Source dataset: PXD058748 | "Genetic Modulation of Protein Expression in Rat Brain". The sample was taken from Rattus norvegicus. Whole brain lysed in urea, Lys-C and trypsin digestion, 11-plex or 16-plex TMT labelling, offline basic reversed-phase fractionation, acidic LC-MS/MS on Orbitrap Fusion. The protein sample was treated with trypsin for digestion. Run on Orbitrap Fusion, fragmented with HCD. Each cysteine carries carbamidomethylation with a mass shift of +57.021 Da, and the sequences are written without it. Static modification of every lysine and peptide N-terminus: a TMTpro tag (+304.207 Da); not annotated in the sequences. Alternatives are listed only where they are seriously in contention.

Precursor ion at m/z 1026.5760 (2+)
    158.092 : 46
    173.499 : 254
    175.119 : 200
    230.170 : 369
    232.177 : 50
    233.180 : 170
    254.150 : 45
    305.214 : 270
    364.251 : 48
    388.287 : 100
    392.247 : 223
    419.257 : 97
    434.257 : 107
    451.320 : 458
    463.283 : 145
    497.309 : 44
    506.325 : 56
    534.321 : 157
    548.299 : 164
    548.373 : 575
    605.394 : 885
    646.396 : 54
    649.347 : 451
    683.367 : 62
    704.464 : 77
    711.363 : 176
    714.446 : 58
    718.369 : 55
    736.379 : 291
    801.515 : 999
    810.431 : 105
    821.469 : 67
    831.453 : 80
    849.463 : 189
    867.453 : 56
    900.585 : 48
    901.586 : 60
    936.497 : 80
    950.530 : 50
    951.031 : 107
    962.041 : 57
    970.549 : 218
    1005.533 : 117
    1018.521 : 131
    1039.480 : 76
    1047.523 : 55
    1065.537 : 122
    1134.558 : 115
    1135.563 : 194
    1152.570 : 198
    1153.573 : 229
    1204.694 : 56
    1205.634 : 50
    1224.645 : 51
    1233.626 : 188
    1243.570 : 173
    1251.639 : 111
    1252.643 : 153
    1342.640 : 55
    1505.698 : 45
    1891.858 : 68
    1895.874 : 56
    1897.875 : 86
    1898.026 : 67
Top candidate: SAADSISESVPVGPK
Estimated confidence: secure, 99%
Molecular formula: C77[13C]14H152N18[15N]4O30 | Theoretical neutral mass: 2051.1396 Da | Error: -1.0 ppm | Matched intensity: 62% | Bonds covered: 14 of 14 | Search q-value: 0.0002 | Organism: Rattus norvegicus | Observed mass: 2051.137 Da | Order not shown by the fragments: none
Peak labels: {"internal PVG": 254.150, "tag ion": 305.214, "a1": 364.251, "b1": 392.247, "y1": 451.320, "b2": 463.283, "a3": 506.325, "b3": 534.321, "y2": 548.373, "y3": 605.394, "b4": 649.347, "y4": 704.464, "b5-H2O": 718.369, "b5": 736.379, "y5": 801.515, "a6": 821.469, "b6-H2O": 831.453, "b6": 849.463, "y6": 900.585, "b7": 936.497, "b8-H2O": 1047.523, "b8": 1065.537, "b9-H2O": 1134.558, "b9": 1152.570, "b9 isotope": 1153.573, "b10-H2O": 1233.626, "b10": 1251.639, "b10 isotope": 1252.643}